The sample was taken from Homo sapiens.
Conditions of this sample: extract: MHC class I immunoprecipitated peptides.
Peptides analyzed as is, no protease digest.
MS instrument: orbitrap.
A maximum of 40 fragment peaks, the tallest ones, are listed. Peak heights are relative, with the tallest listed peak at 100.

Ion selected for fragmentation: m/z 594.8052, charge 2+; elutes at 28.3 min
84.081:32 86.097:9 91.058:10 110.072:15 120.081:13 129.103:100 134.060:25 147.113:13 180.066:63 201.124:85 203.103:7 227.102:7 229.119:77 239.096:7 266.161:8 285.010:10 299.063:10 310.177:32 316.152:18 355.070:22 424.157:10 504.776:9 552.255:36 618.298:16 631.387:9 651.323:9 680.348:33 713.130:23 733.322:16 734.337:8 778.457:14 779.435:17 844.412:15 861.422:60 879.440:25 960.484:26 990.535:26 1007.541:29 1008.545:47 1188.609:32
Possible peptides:
  DLVKDNGHKY [99%]
Mods: none
Calculated monoisotopic mass: 1187.5935 Da
Precursor error: +2.0 ppm
Matched intensity: 45%
Organism: Homo sapiens
Ion assignments: 310.18 [y2], 618.30 [y5], 733.32 [y6], 861.42 [y7], 960.48 [y8], 229.12 [b2], 879.44 [b8], 1007.54 [b9], 201.12 [a2], 1188.61 [precursor], 424.16 [int(DNGH)], 84.08 [Imm-K-NH3], 86.10 [Imm-L/I], 110.07 [Imm-H]